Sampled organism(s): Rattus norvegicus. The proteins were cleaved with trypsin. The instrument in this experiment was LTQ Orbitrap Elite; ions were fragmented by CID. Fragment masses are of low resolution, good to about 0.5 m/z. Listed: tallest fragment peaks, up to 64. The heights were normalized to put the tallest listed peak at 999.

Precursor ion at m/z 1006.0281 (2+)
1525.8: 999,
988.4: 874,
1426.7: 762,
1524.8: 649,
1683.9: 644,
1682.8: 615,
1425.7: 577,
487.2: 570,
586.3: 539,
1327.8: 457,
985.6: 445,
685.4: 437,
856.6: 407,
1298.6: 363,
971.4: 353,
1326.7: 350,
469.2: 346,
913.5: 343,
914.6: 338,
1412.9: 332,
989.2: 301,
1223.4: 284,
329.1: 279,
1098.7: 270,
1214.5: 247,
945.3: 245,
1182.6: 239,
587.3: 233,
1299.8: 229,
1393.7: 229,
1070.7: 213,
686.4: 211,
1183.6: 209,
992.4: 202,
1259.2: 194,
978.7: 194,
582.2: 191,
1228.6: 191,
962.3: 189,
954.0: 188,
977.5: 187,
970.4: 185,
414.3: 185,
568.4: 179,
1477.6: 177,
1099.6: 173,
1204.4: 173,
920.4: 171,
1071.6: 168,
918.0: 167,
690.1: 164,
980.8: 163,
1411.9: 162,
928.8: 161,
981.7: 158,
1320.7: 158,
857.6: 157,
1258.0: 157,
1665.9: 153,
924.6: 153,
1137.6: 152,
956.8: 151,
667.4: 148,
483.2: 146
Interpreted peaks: y3 = 329.1; y5 = 487.2; y6 = 586.3; y7 = 685.4; y9 = 913.5; y12 = 1183.6; y13 = 1298.6; y14 = 1411.9; b3 = 414.3; b10 = 1098.7; b12 = 1326.7; b13 = 1425.7; b14 = 1524.8; b16 = 1682.8; y6-18 = 568.4; y7-18 = 667.4; y14-18 = 1393.7; b4-18 = 483.2; b5-18 = 582.2; b16-17 = 1665.9; y6 isotope = 587.3; y7 isotope = 686.4; b10 isotope = 1099.6; y13 isotope = 1299.8; b16 isotope = 1683.9
Call: [Carbamidomethyl]-DQLSVLDNGVDIVVGTPGR
How sure: highly likely, 90%
Chemical formula: C85H143N25O31
Calculated mass: 2010.0382 Da
Precursor error: +1.7 ppm
Intensity explained: 43%
Bond coverage: 9 of 18
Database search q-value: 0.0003
Organism: Rattus norvegicus
Neutral mass: 2010.042 Da
Stretches of unproven order: D1-L3, S4-V5, N8-V10, D11-I12, G15-T16, P17-R19